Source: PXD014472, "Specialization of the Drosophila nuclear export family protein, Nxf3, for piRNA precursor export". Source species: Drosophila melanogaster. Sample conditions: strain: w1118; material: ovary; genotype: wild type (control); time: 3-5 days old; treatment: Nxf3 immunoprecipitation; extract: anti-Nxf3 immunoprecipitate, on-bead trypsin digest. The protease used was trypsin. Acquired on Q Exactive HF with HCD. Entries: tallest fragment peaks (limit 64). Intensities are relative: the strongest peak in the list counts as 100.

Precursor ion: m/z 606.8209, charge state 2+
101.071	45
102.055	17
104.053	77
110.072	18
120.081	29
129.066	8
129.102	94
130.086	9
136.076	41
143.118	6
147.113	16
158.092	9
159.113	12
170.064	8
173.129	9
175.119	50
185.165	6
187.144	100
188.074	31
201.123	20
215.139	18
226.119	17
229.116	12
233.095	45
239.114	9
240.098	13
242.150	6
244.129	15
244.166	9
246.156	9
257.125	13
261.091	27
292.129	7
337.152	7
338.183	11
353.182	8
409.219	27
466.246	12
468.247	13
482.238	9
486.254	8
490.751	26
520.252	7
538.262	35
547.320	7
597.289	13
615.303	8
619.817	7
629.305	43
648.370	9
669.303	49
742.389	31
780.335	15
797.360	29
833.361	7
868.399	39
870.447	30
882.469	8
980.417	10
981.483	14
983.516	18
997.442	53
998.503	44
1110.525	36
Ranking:
* TIQQIYQYR [0.99]
Mods: none | Monoisotopic mass: 1211.6299 Da | Error: -2.2 ppm | Neutral mass: 1211.627 Da
Fragment assignments: 101.071 Q immonium, 136.076 Y immonium, 158.092 y1-NH3, 175.119 y1, 187.144 a2, 215.139 b2, 338.183 y2, 466.246 y3, 629.305 y4, 742.389 y5, 870.447 y6, 981.483 y7-NH3, 998.503 y7